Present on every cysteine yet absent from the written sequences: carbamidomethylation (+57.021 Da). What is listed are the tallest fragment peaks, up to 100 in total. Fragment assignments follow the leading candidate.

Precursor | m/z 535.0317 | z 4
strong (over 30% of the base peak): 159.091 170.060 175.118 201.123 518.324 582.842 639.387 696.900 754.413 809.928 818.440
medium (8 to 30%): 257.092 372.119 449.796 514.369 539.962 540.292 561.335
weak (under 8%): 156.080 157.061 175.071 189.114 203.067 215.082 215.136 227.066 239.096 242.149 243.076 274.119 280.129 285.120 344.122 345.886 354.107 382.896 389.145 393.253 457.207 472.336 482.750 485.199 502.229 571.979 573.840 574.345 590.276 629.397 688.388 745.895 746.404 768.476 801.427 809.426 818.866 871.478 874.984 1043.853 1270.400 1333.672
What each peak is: 175.118 is y1 +R, 514.369 is y4 +ILL, 629.397 is y5 +D, 393.253 is y6++ +R, 449.796 is y7++ +I, 518.324 is y8++ +H, 345.886 is y8+++, 582.842 is y9++ +E, 639.387 is y10++ +L, 696.900 is y11++ +D, 754.413 is y12++ +D, 818.440 is y13++ +Q, 874.984 is y14++ +L, 274.119 is b2 +WS, 389.145 is b3 +D, 502.229 is b4 +L, 768.476 is y6-NH3, 573.840 is y9-H2O++, 688.388 is y11-NH3++, 745.895 is y12-NH3++, 809.928 is y13-NH3++, 175.071 is SD-CO internal, 203.067 is SD internal, 242.149 is LQ internal, 159.091 is immonium W, 574.345 is y9-H2O++ 13C
Peptide matches: {"WSDLQDDLEHIRDILLR": 0.99}
Modified residues: none; Precursor mass error: +0.6 ppm; Matched intensity: 68%; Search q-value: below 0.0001; Protein match: Uncharacterized protein (PTTT1_LOCUS42390, A0A8J9T3K4); Residues: 66-82; Precursor neutral mass: 2136.098 Da

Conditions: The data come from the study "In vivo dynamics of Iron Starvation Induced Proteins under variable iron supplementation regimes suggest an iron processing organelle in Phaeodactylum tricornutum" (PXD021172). The sample was taken from Phaeodactylum tricornutum. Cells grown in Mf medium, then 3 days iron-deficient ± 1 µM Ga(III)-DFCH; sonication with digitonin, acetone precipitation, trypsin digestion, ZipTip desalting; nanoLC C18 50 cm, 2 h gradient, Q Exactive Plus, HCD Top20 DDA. Conditions of this sample: material: cells. Protease for the digest: trypsin. Source instrument: Q Exactive Plus.